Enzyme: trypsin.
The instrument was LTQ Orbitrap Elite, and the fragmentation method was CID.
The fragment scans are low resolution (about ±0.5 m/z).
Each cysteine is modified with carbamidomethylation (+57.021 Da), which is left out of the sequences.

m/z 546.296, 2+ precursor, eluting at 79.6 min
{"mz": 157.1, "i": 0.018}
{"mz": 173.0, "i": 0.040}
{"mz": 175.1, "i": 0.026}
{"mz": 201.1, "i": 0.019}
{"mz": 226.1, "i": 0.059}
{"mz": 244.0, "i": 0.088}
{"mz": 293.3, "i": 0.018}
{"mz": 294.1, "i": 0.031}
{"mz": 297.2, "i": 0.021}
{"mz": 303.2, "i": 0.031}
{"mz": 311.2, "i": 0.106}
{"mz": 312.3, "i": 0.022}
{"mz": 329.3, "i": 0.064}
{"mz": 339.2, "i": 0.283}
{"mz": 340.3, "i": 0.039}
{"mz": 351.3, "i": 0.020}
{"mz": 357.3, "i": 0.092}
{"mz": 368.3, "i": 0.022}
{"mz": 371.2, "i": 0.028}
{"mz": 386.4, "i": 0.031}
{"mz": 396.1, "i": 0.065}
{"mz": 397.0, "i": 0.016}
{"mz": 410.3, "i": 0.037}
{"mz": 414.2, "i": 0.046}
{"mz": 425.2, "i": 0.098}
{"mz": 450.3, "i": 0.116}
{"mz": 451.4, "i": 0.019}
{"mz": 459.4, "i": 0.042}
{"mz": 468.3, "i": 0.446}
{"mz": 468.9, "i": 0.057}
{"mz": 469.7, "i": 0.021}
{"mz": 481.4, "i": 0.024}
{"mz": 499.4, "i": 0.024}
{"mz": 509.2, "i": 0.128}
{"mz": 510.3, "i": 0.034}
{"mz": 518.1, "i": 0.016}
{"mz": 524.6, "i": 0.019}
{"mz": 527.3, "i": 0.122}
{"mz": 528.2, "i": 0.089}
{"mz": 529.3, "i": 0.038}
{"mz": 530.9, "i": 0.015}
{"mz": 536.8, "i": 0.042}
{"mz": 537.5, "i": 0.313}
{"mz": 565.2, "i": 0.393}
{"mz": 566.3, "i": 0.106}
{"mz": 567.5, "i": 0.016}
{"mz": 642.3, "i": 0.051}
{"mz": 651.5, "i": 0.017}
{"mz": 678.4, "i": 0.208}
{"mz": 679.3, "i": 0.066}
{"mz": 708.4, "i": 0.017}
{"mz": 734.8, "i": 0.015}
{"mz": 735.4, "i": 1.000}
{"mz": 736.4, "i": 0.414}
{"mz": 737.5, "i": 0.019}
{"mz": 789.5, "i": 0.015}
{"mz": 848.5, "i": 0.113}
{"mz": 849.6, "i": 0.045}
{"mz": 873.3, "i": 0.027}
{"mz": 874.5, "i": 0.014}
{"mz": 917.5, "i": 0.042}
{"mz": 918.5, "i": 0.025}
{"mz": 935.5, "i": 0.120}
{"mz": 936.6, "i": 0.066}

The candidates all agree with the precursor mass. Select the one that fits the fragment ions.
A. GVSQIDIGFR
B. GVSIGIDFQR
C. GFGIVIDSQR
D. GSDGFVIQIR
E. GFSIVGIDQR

The peptide is GVSIGIDFQR (B). How many b and y ions does each candidate match? 9 for A, 20 for B, 5 for C, 4 for D and 6 for E.

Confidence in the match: secure
Annotated peaks:
y(6)+ 735.4
y(8)++ 468.3
y(6)+ iso1 736.4
y(4)+ 565.2
precursor-H2O++ 537.5
b(4)-H2O+ 339.2
y(5)+ 678.4
b(6)+ 527.3
y(8)+ 935.5
y(3)+ 450.3
y(7)+ 848.5
y(4)+ iso1 566.3
y(7)++ 425.2
b(4)+ 357.3
b(3)+ 244.0
y(8)+ iso1 936.6
y(5)+ iso1 679.3
b(5)-H2O+ 396.1
a(4)+ 329.3
b(3)-H2O+ 226.1
b(7)+ 642.3
b(5)+ 414.2
y(7)+ iso1 849.6
y(2)+ 303.2
y(1)+ 175.1
a(6)+ 499.4
y(6)++ 368.3
y(3)+ iso1 451.4
b(5)-H2O+ iso1 397.0